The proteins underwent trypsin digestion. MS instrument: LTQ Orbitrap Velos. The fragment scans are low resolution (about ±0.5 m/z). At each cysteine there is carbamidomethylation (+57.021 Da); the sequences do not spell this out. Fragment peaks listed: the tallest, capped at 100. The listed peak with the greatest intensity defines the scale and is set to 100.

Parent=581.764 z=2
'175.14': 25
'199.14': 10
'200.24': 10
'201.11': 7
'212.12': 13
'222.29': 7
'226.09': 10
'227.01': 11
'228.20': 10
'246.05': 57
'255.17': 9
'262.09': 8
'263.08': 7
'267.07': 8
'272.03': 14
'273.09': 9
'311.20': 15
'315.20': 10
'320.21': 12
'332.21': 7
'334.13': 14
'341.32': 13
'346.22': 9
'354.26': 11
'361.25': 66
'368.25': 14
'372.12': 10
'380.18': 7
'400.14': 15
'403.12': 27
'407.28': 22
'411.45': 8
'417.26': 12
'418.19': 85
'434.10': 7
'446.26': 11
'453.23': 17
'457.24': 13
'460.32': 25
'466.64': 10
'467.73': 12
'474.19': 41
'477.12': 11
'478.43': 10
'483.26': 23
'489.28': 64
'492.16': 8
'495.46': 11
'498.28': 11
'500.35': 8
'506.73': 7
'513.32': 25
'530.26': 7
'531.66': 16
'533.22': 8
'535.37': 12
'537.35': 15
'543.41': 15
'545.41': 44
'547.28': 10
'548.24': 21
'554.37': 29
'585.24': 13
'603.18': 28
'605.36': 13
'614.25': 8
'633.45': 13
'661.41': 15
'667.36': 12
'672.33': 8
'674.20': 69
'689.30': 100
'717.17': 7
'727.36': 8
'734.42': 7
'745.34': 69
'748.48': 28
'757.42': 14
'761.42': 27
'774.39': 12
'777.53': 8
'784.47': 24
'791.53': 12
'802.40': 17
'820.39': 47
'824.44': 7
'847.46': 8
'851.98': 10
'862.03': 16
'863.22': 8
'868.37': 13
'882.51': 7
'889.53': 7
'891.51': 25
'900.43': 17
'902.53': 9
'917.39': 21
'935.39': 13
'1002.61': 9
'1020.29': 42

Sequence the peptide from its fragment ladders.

Precursor m/z = 581.764, charge = 2+, neutral mass = 1161.513 Da.

In the y series, reading runs from the C-terminus and begins at water plus a proton (19.018):
y1 175.14: +156.12 = R
y2 246.05: +70.91 = A
y3 361.25: +115.20 = D
y4 418.19: +56.94 = G
y5 489.28: +71.09 = A
y7 689.30: +200.02 = a gap (could be A + E, or L/I + S, or T + V, in either order)
y8 820.39: +131.09 = M
y9 891.51: +71.12 = A
y10 1020.29: +128.78 = E
Difference between MH+ and the last y ion: 142.23 = maybe A + A

b ladder from the N-terminus, baseline proton = 1.007:
b? 474.19: +473.18 = a gap, left open
b? 603.18: +128.99 = E
b? 674.20: +71.02 = A
b? 745.34: +71.14 = A
b? 917.39: +172.05 = a gap (could be A + T, or D + G, in either order)
Taking water and the last b ion from MH+ leaves 227.12 = a gap (could be A + R, or K/Q + V, or L/I + N, in either order)

These steps get as far as [gap 142.23]EAMEAAGDAR, leaving the gaps open.

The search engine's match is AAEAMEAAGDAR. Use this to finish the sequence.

The gap of 142.23 is AA, calculated 142.074.
Total: 1161.508 Da calculated, 1161.513 Da from the precursor.

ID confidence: 99%
Peak annotations: 175.14 is y1; 246.05 is y2; 315.20 is a4; 361.25 is y3; 418.19 is y4; 446.26 is y9++ or a5; 474.19 is b5; 489.28 is y5; 585.24 is b6-H2O; 603.18 is b6; 672.33 is y7-NH3; 674.20 is b7; 689.30 is y7; 727.36 is b8-H2O; 745.34 is b8; 802.40 is b9 or y8-H2O; 820.39 is y8; 891.51 is y9; 917.39 is b10; 1020.29 is y10